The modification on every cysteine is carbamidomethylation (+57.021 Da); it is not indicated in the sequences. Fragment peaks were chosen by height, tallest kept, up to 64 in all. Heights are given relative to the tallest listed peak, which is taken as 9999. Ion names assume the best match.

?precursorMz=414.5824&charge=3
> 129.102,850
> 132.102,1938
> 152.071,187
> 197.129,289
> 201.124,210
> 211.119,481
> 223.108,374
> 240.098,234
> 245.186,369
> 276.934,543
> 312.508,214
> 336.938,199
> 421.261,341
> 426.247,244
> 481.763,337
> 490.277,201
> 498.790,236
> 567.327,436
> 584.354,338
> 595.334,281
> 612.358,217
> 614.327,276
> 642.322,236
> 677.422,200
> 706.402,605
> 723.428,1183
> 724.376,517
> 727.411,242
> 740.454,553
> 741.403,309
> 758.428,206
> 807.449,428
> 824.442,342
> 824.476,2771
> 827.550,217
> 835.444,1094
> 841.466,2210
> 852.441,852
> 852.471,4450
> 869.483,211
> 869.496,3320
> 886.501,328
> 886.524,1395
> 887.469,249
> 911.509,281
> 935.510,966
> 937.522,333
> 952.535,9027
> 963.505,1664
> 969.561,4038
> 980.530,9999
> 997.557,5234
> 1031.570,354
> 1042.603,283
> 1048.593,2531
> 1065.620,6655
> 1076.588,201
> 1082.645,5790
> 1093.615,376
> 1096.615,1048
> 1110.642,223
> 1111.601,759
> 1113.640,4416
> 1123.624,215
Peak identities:
y1 +L 132.102
y2 +L 245.186
y7 886.501
y8 +R 1042.603
y9 +A 1113.640
b5 584.354
b6 +R 740.454
b7 +E 869.496
b8 +Q 997.557
b9 +L 1110.642
y7-NH3 869.483
y9-NH3 1096.615
b5-NH3 567.327
b6-NH3 723.428
b7-NH3 852.471
b7-H2O++ 426.247
b8-NH3 980.530
b8-H2O++ 490.277
b9-NH3 1093.615
a8 969.561
a9 1082.645
Match: KARVEREQLL - 99%
Molecular formula: C53H96N18O16
Calculated mass: 1240.7252 Da
Share of listed intensity explained: 53%
Cleavages seen: 8 of 9
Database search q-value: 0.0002
Protein match: ATP synthase F(0) complex subunit B2, mitochondrial (asb-2, Q19126)
Position in protein: 261-270
Protein's organism: Caenorhabditis elegans
Precursor neutral mass: 1240.725 Da
Peptide ends: one end was not made by the enzyme
Residues the ladder does not order: V4-E5

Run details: The sample comes from Caenorhabditis elegans. Conditions of this sample: strain: syp-4::ha(ie29); gfp::cosa-1(meIs8); genotype: HA-tagged SYP-4, GFP-tagged COSA-1; material: meiotic nuclei from germline; time: young adult (48 hours after L1); medium: peptone-enriched nematode growth medium with E. coli OP50; treatment: bait: anti-HA antibody (SYP-4::HA); extract: anti-HA immunoprecipitation, in-gel digestion. Proteins were proteolysed with chymotrypsin.